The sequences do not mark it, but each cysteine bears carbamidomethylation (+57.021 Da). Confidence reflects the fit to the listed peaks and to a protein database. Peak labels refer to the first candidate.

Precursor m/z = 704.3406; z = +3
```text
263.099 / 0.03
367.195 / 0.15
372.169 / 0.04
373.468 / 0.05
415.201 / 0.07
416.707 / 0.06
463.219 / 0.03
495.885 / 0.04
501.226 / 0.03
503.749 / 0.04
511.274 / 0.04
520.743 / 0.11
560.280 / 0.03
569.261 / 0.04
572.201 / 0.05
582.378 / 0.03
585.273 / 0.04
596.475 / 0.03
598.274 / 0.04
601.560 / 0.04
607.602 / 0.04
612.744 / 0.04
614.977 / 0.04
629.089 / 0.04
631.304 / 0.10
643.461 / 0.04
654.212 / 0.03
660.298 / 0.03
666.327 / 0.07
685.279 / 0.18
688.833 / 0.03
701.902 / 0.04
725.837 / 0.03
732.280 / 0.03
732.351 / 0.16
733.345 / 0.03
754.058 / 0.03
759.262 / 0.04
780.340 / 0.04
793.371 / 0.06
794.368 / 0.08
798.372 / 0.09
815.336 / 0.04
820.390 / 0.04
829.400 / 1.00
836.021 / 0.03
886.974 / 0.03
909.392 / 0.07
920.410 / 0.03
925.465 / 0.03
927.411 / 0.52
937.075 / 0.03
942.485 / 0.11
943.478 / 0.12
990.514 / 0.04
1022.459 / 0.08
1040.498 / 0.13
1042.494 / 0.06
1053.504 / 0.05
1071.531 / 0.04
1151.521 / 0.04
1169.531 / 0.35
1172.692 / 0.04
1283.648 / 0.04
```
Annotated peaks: 367.195 = y3, 631.304 = y5, 732.351 = y6, 829.400 = y7, 415.201 = y7^2, 942.485 = y8, 1071.531 = y9, 263.099 = b2, 572.201 = b5, 798.372 = b7, 927.411 = b8, 1040.498 = b9, 1169.531 = b10, 585.273 = b10^2, 925.465 = y8-NH3, 1151.521 = b10-H2O
Top hit: FDGDHLLEIELPTTYYGK 0.99
Modified residues: none
Elemental formula: C98H143N21O31
Backbone bonds with an ion: 10 of 17
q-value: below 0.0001
Precursor neutral mass: 2110.000 Da

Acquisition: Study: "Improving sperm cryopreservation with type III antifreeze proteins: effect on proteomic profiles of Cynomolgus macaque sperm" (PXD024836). Sample details: organism: Macaca fascicularis; material: sperm. Digest: trypsin. The instrument in this experiment was timsTOF Pro.